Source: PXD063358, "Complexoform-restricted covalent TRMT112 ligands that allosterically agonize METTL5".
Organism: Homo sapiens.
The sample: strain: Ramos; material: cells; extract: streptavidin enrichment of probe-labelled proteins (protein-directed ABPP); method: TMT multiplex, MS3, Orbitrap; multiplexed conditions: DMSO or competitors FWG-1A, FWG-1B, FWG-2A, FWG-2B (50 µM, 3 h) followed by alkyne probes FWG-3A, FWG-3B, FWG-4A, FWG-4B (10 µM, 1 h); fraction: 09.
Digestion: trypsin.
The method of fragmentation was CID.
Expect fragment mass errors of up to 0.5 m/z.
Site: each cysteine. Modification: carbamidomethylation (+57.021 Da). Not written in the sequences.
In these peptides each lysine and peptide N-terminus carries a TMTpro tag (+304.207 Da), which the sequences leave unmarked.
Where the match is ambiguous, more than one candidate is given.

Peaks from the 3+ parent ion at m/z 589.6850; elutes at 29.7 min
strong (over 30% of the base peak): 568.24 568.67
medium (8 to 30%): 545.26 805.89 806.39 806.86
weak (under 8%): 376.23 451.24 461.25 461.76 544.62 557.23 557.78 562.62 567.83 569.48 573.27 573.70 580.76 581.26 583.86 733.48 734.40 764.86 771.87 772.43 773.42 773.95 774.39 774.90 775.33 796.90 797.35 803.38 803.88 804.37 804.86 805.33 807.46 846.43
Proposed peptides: {"ALKPANM(ox)LER": "90%"}
Modified residues: oxidation on M7
Monoisotopic mass: 1766.0370 Da
Precursor mass error: -2.1 ppm
Matched intensity: 5%
Backbone bonds with an ion: 3 of 9
Protein match: N-alpha-acetyltransferase 15, NatA auxiliary subunit (NAA15, Q9BXJ9)
Taxon: Homo sapiens
Observed mass: 1766.033 Da
Residues whose order the peaks leave open: L2-K3, P4-A5, N6-R10
Peak assignments: 376.23 b1 | 545.26 b5^2 | 846.43 y7